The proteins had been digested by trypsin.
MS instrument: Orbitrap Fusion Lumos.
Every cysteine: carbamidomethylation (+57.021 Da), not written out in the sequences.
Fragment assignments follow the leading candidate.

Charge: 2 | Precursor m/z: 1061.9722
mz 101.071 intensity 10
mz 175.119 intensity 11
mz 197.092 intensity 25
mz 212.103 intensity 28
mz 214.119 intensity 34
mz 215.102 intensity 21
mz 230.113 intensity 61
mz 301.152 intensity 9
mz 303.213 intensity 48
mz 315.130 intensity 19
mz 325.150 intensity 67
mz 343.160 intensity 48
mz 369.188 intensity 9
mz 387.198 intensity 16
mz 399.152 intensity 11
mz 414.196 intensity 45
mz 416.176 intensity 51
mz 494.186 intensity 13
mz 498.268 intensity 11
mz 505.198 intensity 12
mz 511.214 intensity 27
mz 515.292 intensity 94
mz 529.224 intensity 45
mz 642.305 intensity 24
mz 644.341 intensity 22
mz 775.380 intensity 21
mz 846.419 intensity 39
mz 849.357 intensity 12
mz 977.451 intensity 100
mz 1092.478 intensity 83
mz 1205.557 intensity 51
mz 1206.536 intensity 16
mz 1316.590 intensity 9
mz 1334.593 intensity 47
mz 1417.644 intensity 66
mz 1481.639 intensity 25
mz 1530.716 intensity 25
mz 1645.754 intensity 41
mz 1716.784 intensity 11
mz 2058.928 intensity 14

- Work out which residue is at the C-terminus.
  Lysine (K)

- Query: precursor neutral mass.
  Evaluating 2 × (m/z − 1.00728) gives 2121.930 Da.

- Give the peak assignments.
  303.213 y(2) +RK | 515.292 y(4) +PD | 775.380 y(6) +ME | 977.451 y(8) +MA | 1092.478 y(9) +D | 1205.557 y(10) +L | 1334.593 y(11) +E | 1481.639 y(12) +M[+15.9949] | 215.102 b(2) +[+42.0106]-AT | 343.160 b(3) +Q | 414.196 b(4) +A | 529.224 b(5) +D | 642.305 b(6) +L | 498.268 y(4)-NH3 | 1316.590 y(11)-H2O | 1417.644 y(12)-CH4SO | 1530.716 y(13)-CH4SO | 1645.754 y(14)-CH4SO | 1716.784 y(15)-CH4SO | 197.092 b(2)-H2O | 325.150 b(3)-H2O | 511.214 b(5)-H2O | 212.103 int(TQ-H2O) | 230.113 int(TQ) | 301.152 int(TQA) | 315.130 int(QAD) | 369.188 int(PDR) | 416.176 int(TQAD) | 505.198 int(DLM[+15.9949]E) | 101.071 immonium Q

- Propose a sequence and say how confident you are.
  [+42.0106]-ATQADLM[+15.9949]ELDMAMEPDRK
ID confidence: firm

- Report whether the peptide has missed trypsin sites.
  1; cleavage was missed after R17.

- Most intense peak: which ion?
  The ion observed at m/z 977.451 is y(8). It represents the last 8 residues (MAMEPDRK), charge 1+.